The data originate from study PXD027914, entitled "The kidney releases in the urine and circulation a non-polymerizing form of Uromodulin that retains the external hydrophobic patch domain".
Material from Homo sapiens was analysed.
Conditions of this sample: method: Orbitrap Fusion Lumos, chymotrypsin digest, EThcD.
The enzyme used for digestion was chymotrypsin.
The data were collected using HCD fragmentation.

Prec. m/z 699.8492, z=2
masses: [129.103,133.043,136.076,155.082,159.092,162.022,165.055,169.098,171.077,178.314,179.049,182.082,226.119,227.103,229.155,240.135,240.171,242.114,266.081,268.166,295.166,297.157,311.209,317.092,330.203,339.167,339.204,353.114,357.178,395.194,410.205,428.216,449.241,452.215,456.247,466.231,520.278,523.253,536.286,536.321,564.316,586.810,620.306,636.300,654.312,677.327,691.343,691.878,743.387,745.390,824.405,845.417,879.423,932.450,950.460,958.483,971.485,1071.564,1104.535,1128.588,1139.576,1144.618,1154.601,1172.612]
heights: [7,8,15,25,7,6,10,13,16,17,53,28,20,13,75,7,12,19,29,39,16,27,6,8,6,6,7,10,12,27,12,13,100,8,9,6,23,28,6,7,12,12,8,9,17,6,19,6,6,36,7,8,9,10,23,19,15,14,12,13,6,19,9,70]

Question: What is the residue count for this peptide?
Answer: 14 residues.

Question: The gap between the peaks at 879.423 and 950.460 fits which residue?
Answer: For a gap of 71.037, the match is alanine (A), with residue mass 71.037.

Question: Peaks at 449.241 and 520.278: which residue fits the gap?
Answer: They sit 71.037 apart, and that matches alanine (A) (residue mass 71.037).

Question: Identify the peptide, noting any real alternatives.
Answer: TSAPAPEPQAPGLY (prob. 0.99)

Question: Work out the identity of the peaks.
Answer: 182.082 (y1) | 295.166 (y2) | 449.241 (y4) | 520.278 (y5) | 745.390 (y7) | 971.485 (y9) | 1139.576 (y11) | 357.178 (b4) | 428.216 (b5) | 654.312 (b7) | 879.423 (b9) | 950.460 (b10) | 1104.535 (b12) | 171.077 (b2-H2O) | 242.114 (b3-H2O) | 339.167 (b4-H2O) | 410.205 (b5-H2O) | 636.300 (b7-H2O) | 932.450 (b10-H2O) | 691.343 (p-NH3++) | 226.119 (int APG) | 240.135 (int APA) | 268.166 (int PGL) | 297.157 (int PQA) | 339.204 (int APGL) | 395.194 (int PAPE) | 452.215 (int PEPQ) | 523.253 (int PEPQA) | 564.316 (int PQAPGL) | 620.306 (int PAPEPQ) | 136.076 (imm. Y)

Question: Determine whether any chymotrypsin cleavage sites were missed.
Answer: 1: after L13.

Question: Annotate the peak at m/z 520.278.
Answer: The m/z 520.278 peak is y5, meaning the last 5 residues (APGLY), charge 1+.

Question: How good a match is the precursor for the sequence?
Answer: theoretical_mz=699.8486; error=+0.8 ppm.